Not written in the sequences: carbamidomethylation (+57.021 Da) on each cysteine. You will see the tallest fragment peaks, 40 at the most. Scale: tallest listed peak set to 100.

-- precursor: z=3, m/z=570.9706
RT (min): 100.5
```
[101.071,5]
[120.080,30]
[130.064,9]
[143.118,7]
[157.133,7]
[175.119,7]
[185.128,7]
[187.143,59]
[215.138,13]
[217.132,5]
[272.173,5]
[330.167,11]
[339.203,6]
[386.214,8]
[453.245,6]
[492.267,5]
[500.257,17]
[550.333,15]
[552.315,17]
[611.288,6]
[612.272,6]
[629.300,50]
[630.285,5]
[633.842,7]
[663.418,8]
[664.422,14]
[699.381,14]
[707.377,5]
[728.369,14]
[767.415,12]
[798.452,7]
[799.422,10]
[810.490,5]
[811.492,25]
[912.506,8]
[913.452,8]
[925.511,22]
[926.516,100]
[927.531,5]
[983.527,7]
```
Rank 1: NPIQVFVNAVENGGPR
ID confidence: near certain
PTMs: none | Molecular formula: C75H119N23O23 | Intensity explained: 37% | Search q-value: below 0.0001 | Protein match: Ribosomal protein RPS5 (RPS5, A0A125YNF9) | Organism: Toxoplasma gondii
Peak labels: {"101.071": "imm(Q)", "120.080": "imm(F)", "175.119": "y1", "272.173": "y2", "339.203": "internal-PIQ", "386.214": "y4", "453.245": "b4", "500.257": "y5", "552.315": "b5", "611.288": "y6-18", "612.272": "y6-17", "629.300": "y6", "699.381": "b6", "728.369": "y7", "798.452": "b7", "913.452": "y9", "983.527": "b9"}

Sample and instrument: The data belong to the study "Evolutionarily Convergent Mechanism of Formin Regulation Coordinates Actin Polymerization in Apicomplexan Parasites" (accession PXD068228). Source species: Toxoplasma gondii ME49. Sample conditions: strain: ME49; extract: in-gel tryptic digest. Proteins were digested with trypsin. What were the spectra measured on? Orbitrap Eclipse.